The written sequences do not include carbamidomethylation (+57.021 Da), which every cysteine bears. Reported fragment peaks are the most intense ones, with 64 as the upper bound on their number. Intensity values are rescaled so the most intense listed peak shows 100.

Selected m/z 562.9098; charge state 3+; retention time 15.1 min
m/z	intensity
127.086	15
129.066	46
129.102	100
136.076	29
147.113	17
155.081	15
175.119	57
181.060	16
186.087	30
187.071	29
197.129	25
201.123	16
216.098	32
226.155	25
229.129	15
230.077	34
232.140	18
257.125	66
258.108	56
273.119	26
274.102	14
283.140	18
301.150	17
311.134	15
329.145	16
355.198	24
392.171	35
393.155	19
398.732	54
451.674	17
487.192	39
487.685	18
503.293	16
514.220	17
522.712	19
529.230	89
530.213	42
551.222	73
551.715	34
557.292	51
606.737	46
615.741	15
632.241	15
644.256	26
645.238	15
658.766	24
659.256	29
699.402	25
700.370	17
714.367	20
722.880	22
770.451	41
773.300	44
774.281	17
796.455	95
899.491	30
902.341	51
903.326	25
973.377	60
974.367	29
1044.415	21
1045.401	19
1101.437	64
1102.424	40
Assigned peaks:
- y1+ +R, 175.12
- y3+ +GC, 392.17
- y4+ +H, 529.23
- y5+ +D, 644.26
- y6+ +E, 773.30
- y7+ +E, 902.34
- y7++, 451.67
- y8+ +A, 973.38
- y8++, 487.19
- y9+ +A, 1044.42
- y9++, 522.71
- y10+ +G, 1101.44
- y10++, 551.22
- y11++ +Q(+0.98), 615.74
- y12++ +S, 659.26
- b2+ +AG, 129.07
- b3+ +Q, 257.13
- y11-H2O++, 606.74
- a3+, 229.13
- int. Q(+0.98)GA, 258.11
- int. SQ(+0.98)G, 274.10
- int. Q(+0.98)GAA, 329.15
Possible identities:
  AGQLSQ(+0.98)GAAEEDHGCR (confidence 0.75)
  AGQ(+0.98)LSQGAAEEDHGCR (confidence 0.25)
Taxon: Homo sapiens

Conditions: The sample originates from Homo sapiens. Sample conditions: clinical group: histologically normal; time: fetal; material: testis; extract: basic reversed-phase peptide fractionation; method: basic reversed-phase fractionation, LTQ Orbitrap Elite; fraction: 01. The proteins were cleaved with trypsin. Frag. method: HCD.